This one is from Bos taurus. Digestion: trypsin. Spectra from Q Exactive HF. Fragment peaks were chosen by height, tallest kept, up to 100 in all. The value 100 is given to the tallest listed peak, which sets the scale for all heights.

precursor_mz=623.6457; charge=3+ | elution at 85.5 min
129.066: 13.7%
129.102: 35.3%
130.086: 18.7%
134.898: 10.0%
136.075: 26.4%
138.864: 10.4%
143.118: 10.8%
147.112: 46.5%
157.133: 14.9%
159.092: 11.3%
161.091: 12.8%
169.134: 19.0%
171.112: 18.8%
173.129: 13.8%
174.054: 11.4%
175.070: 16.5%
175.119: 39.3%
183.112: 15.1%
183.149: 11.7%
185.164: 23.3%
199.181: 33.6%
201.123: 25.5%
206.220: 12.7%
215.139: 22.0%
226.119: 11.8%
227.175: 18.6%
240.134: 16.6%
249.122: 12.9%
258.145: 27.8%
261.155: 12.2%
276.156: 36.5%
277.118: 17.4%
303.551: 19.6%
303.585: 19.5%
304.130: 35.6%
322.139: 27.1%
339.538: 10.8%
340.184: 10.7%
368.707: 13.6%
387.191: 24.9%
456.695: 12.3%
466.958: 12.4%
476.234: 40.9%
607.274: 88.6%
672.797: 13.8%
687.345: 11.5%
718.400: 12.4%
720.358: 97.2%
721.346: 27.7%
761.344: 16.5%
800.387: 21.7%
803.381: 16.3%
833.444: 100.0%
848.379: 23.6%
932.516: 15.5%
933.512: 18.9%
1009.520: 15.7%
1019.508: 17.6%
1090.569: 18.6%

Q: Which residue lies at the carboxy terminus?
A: K (lysine).

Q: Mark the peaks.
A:
147.112,y1+ +K
276.156,y2+ +E
476.234,y4+ +AE
607.274,y5+ +M
720.358,y6+ +I
833.444,y7+ +L
932.516,y8+ +V
1090.569,y10+ +SA
175.070,b2+ +SS
322.139,b3+ +F
129.102,y1-H2O+
130.086,y1-NH3+
258.145,y2-H2O+
387.191,y3-H2O+
304.130,b3-H2O+
761.344,b8-H2O+
848.379,b9-H2O+
129.066,GA internal
143.118,AV-CO internal
171.112,AV internal
199.181,LI-CO internal
215.139,LT internal
227.175,LI internal

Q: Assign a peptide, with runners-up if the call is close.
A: SSFLTDGASAVLIMAEEK [firm, 99%]

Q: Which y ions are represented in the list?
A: y1, y2, y4, y5, y6, y7, y8 and y10.

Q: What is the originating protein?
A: Trifunctional enzyme subunit beta, mitochondrial (HADHB, O46629), residues 309 to 326.

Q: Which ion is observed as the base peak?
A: The identity of the m/z 833.444 peak is y7+: the last 7 residues (LIMAEEK), charge 1+.